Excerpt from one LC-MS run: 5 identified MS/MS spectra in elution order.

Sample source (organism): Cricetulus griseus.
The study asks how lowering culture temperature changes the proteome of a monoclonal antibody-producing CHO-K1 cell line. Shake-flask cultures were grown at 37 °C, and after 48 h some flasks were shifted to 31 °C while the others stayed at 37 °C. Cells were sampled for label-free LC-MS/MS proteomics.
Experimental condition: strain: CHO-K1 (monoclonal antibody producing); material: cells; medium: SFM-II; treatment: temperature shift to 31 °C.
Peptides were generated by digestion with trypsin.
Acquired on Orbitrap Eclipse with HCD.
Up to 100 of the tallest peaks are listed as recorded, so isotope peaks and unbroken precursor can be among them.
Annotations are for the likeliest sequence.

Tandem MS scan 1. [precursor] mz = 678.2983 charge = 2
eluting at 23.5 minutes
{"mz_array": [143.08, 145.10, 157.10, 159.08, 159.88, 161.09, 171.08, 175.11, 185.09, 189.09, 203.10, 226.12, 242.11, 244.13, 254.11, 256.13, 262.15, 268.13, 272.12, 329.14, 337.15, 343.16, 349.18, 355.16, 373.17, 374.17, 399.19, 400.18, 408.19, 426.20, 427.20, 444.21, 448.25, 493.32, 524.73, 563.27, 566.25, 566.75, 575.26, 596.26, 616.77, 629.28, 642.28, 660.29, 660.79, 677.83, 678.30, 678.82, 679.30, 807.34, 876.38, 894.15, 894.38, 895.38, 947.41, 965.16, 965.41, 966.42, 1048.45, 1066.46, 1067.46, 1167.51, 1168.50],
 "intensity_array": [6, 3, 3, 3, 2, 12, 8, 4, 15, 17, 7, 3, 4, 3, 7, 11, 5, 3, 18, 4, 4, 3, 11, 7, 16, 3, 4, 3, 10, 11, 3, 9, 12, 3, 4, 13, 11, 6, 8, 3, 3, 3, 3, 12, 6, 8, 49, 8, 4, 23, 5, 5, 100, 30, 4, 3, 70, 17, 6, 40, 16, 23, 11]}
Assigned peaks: y(8) (894.38), y(9) (965.41), prec²⁺ (678.30), y(10) (1066.46), y(8) M+1 (895.38), y(11) (1167.51), y(7) (807.34), b(3)-H2O (272.12), y(9) M+1 (966.42), b(2) (189.09), y(10) M+1 (1067.46), b(4)-H2O (373.17), TT-H2O internal (185.09), y(5) (563.27), a(2) (161.09), y(4) (448.25), y(3) (349.18), y(11) M+1 (1168.50), b(5)-H2O (444.21), y(11)-H2O²⁺ (575.26), b(2)-H2O (171.08), TT internal (203.10), y(10)-H2O (1048.45), y(2) (262.15), y(10)-H2O²⁺ (524.73), TT-CO internal (175.11), y(9)-H2O (947.41), b(4)-H2O M+1 (374.17), AS internal (159.08)
Best candidate: STTTASEDDVSSR (prob. 99%)
Formula: C51H86N16O27 | Theoretical neutral mass: 1354.5848 Da | Mass error: -2.1 ppm | Measured neutral mass: 1354.582 Da

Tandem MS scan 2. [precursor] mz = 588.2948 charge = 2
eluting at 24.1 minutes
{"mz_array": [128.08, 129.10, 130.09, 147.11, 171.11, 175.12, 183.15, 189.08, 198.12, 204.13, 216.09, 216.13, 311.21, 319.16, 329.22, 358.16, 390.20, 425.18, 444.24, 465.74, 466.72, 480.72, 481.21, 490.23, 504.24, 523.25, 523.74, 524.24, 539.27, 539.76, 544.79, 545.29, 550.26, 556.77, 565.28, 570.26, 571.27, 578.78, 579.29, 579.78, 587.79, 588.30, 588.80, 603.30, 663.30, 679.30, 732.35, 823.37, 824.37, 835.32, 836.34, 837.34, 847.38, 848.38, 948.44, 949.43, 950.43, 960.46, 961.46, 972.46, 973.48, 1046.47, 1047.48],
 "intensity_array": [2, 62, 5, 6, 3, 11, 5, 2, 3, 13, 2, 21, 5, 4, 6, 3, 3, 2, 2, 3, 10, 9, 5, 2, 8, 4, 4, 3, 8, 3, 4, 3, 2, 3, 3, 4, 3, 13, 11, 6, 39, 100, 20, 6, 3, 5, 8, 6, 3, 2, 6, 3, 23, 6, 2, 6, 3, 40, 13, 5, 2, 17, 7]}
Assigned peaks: prec²⁺ (588.30), y(1)-H2O (129.10), y(9) (960.46), y(8) (847.38), b(2) (216.13), prec²⁺ M+1 (588.80), y(2) (204.13), y(9) M+1 (961.46), y(5) (504.24), y(7) (732.35), y(1) (147.11), y(6) (603.30), b(3) (329.22), y(8) M+1 (848.38), b(3)-H2O (311.21), b(9) (972.46), y(1)-NH3 (130.09), y(3) (319.16), y(4) (390.20), b(2)-H2O (198.12), b(4) (444.24)
Best candidate: SKLDEVNADGK (prob. 99%)
Formula: C48H82N14O20 | Theoretical neutral mass: 1174.5830 Da | Mass error: -6.7 ppm | Measured neutral mass: 1174.575 Da

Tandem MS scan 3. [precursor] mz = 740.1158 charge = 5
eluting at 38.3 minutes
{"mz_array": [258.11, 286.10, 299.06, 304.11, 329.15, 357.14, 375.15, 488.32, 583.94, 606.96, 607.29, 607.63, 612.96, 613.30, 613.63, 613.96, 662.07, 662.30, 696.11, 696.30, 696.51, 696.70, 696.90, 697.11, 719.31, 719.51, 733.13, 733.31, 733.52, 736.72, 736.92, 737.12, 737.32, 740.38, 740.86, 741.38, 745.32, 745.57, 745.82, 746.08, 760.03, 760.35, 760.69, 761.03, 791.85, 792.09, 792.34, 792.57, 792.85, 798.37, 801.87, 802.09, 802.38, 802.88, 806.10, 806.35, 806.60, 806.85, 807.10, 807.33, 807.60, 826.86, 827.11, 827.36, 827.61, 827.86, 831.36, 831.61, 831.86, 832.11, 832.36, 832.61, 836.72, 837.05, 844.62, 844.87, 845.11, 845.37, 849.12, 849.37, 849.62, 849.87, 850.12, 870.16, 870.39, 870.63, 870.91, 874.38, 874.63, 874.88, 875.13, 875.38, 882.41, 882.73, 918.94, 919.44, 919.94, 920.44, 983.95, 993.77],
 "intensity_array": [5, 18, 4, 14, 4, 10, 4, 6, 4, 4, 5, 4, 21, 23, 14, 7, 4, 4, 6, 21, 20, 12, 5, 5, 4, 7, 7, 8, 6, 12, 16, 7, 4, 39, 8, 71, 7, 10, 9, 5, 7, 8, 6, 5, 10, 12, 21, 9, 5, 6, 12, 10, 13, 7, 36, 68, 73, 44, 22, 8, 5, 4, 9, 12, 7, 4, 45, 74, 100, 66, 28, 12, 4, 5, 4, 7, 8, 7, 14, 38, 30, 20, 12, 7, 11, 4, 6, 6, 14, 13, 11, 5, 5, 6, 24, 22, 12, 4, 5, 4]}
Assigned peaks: y(16)²⁺ (918.94), y(16)³⁺ M+1 (613.30), y(16)²⁺ M+1 (919.44), y(16)³⁺ (612.96), b(3)-H2O (286.10), prec-NH3⁵⁺ M+1 (736.92), y(16)³⁺ M+2 (613.63), b(3) (304.11), prec-NH3⁵⁺ (736.72), y(16)²⁺ M+2 (919.94), b(4)-H2O (357.14), prec-NH3⁵⁺ M+2 (737.12), y(20)³⁺ (760.03), y(16)³⁺ M+3 (613.96), y(4) (488.32), b(4) (375.15), y(16)²⁺ M+3 (920.44), prec-NH3⁵⁺ M+3 (737.32)
Best candidate: SDTATGGEC(+57.02)SSHDNPSQEPHGC(+57.02)SNQRPAEDLTVR (prob. 90%)
Formula: C144H226N50O61S2 | Theoretical neutral mass: 3695.5561 Da | Mass error: -3.6 ppm | Protein: UBX domain-containing protein 4 (Ubxn4, G3GZQ8) | Organism: Cricetulus griseus | Measured neutral mass: 3695.543 Da

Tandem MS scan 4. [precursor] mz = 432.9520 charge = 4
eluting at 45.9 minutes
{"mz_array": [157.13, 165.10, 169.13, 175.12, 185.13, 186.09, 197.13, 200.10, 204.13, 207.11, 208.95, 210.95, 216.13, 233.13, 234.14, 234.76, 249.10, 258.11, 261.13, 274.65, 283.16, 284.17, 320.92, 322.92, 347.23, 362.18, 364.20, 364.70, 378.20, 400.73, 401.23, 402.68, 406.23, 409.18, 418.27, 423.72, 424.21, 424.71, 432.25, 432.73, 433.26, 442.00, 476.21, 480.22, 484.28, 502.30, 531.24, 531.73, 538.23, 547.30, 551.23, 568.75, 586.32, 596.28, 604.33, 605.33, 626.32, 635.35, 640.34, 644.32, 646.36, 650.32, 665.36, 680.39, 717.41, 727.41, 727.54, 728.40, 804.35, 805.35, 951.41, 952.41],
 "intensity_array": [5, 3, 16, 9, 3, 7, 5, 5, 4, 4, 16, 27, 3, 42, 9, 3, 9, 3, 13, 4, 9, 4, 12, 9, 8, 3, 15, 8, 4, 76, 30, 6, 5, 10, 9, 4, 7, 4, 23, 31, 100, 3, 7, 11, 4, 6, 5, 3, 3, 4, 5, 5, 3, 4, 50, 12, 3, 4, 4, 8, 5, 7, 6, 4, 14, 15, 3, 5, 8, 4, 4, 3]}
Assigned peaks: b(5) (480.22), b(4) (409.18), y(6) (804.35), y(5) (644.32), y(7)²⁺ (476.21), b(7) (650.32), y(6)²⁺ (402.68), y(8)-H2O²⁺ (531.24), y(9)²⁺ (568.75), y(2) (284.17), y(7) (951.41), y(6) M+1 (805.35), y(4) (484.28), y(7) M+1 (952.41), y(8)-NH3²⁺ (531.73)
Best candidate: AAHEALGQFC(+57.02)C(+57.02)SLHK (prob. 90%)
Formula: C73H113N23O22S2 | Theoretical neutral mass: 1727.7872 Da | Mass error: -4.8 ppm | Measured neutral mass: 1727.779 Da
Probably mixed in: M(+15.99)LGEALSK (2+), giving y(2) (234.14), b(2) (261.13), y(3) (347.23), y(4) (418.27), y(5) (547.30), y(6) (604.33), y(7) (717.41)

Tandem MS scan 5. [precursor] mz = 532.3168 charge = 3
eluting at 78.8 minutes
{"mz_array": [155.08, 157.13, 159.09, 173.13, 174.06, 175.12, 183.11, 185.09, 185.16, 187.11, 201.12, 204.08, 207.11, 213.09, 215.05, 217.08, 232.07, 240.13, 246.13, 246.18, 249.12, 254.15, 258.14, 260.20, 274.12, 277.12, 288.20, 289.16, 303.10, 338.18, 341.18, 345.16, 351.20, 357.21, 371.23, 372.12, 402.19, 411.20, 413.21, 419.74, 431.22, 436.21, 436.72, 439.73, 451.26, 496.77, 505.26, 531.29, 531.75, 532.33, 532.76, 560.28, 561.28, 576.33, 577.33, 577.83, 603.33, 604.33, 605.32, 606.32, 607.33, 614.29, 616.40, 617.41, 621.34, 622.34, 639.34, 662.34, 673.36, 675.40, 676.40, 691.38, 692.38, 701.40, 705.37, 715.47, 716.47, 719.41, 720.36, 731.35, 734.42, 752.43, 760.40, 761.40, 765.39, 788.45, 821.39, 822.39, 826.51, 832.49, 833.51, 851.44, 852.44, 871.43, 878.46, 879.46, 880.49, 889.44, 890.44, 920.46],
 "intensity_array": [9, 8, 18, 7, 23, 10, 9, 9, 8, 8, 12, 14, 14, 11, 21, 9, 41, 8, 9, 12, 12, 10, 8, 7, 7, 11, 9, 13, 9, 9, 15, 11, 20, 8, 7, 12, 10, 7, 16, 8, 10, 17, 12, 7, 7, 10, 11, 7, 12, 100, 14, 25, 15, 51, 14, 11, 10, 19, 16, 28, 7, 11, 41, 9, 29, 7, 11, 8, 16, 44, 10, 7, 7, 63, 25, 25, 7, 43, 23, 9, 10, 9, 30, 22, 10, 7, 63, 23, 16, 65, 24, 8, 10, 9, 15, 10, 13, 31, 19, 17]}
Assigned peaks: y(6) (616.40), b(6)-H2O (621.34), y(7) (715.47), y(8)-NH3 (826.51), b(8) (880.49), b(2) (201.12), y(2) (246.18), b(6) (639.34), b(7)-H2O (734.42), b(3) (338.18), b(7) (752.43), y(6) M+1 (617.41), b(2)-H2O (183.11), y(7) M+1 (716.47), a(2) (173.13), b(4) (451.26)
Best candidate: VTHLSTLQVGSLIVK (prob. 90%)
Formula: C72H127N19O21 | Theoretical neutral mass: 1593.9454 Da | Mass error: -10.5 ppm | Measured neutral mass: 1593.929 Da
Probably mixed in: FRGPFTDVVTTNLK (3+), giving y(2) (260.20), y(5) (576.33), b(5) (605.32), y(6) (675.40), b(7) (821.39), b(8) (920.46)